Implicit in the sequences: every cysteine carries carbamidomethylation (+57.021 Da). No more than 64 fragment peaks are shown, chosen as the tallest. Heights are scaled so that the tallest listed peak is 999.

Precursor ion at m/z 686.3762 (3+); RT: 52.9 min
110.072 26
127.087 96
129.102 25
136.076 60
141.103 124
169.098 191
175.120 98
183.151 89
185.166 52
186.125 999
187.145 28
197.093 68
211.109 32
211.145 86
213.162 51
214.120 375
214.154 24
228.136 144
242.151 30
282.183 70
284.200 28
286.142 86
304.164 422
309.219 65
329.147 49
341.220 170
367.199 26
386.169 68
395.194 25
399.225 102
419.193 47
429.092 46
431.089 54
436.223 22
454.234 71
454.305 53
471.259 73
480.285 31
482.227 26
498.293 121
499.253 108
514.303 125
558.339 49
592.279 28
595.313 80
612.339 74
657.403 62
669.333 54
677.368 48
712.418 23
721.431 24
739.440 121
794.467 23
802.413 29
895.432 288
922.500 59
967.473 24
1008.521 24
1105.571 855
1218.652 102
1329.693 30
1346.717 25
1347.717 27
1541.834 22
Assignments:
y1 +R 175.120
y2 +E 304.164
y3 +D 419.193
y5 +HI 669.333
y7 +PE 895.432
y8 +L 1008.521
y9 +P 1105.571
y10 +L 1218.652
y11 +Q 1346.717
y16^2+ 922.500
b2 +NV 214.120
b3 +D 329.147
b4 +G 386.169
b5 +L 499.253
b6 +L 612.339
y11-NH3 1329.693
y13-NH3 1541.834
b2-NH3 197.093
b5-NH3 482.227
b6-NH3 595.313
a2 186.125
a5 471.259
internal-LP-CO 183.151
internal-LV-CO 185.166
internal-LP 211.145
internal-LV 213.162
internal-QL-CO 214.154
internal-VQ 228.136
internal-QL 242.151
internal-GLL 284.200
internal-DGL 286.142
internal-LVQ 341.220
internal-DGLL 399.225
internal-LLVQ 454.305
internal-PEHID 592.279
H immonium 110.072
y11 iso1 1347.717
Ranked matches:
1. NVDGLLVQLPLPEHIDER | 0.99
Modifications: none | Calculated mass: 2056.0953 Da | Backbone bonds with an ion: 14 of 17 | Source protein: Bifunctional methylenetetrahydrofolate dehydrogenase/cyclohydrolase, mitochondrial (MTHFD2, P13995) | Residues whose order the peaks leave open: N1-V2, P12-E13, H14-I15

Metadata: Sampled organism(s): Homo sapiens. Fragmentation technique: HCD.